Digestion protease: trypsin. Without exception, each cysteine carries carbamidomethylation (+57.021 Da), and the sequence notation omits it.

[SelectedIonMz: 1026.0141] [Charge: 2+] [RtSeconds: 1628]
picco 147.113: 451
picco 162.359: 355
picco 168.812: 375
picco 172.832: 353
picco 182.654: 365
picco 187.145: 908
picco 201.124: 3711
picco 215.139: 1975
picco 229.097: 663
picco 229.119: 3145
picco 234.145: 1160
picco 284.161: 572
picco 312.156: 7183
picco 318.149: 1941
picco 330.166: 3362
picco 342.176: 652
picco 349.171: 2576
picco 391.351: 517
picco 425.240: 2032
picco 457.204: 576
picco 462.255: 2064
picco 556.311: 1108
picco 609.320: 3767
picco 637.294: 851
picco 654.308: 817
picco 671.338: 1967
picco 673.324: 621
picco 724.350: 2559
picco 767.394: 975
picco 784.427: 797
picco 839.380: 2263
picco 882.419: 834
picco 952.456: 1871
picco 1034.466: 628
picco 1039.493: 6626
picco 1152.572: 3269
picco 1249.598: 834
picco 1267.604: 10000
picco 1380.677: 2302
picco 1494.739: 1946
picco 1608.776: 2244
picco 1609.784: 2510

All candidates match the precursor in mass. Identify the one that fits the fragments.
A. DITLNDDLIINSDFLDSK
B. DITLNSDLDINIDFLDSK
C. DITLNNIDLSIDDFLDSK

It is C, DITLNNIDLSIDDFLDSK. Matches (b and y ions) = 10 for A, 10 for B and 18 for C.

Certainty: 0.99
Explained peaks: {"y1": 147.113, "IT-CO internal": 187.145, "a2": 201.124, "IT internal": 215.139, "NN internal": 229.097, "b2": 229.119, "y2": 234.145, "b3-H2O": 312.156, "b3": 330.166, "LNN internal": 342.176, "y3": 349.171, "b4-H2O": 425.240, "NNID internal": 457.204, "y4": 462.255, "y5": 609.320, "b6-NH3": 654.308, "b6": 671.338, "y6": 724.350, "b7-NH3": 767.394, "b7": 784.427, "y7": 839.380, "b8-NH3": 882.419, "y8": 952.456, "y9": 1039.493, "y10": 1152.572, "y11-H2O": 1249.598, "y11": 1267.604, "y12": 1380.677, "y13": 1494.739, "y14": 1608.776, "y14 isotope": 1609.784}